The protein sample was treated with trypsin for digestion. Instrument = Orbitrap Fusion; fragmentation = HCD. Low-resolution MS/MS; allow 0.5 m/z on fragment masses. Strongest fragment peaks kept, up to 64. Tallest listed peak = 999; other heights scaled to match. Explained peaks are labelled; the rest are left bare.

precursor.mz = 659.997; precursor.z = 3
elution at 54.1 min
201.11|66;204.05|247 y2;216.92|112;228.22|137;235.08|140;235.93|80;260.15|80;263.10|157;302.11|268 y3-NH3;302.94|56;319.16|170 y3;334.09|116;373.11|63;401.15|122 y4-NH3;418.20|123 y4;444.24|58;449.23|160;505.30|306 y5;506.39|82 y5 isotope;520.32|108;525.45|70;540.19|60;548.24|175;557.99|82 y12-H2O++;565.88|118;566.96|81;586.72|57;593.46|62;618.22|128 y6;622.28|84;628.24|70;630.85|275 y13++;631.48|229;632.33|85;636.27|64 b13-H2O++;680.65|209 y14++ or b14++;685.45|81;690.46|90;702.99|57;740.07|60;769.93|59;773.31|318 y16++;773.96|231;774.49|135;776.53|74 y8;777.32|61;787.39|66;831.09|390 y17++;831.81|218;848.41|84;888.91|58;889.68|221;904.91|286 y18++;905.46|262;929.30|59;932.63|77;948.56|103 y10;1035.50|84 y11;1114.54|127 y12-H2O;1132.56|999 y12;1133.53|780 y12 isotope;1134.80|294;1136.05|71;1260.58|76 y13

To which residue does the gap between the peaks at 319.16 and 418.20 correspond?
The observed gap, 99.04, agrees with the residue mass of valine (V), 99.07.

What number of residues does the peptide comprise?
20 residues in total.

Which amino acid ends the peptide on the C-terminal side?
That is lysine (K).

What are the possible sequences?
{"GIFDADVKPSGDSALSVDGK": "99%"}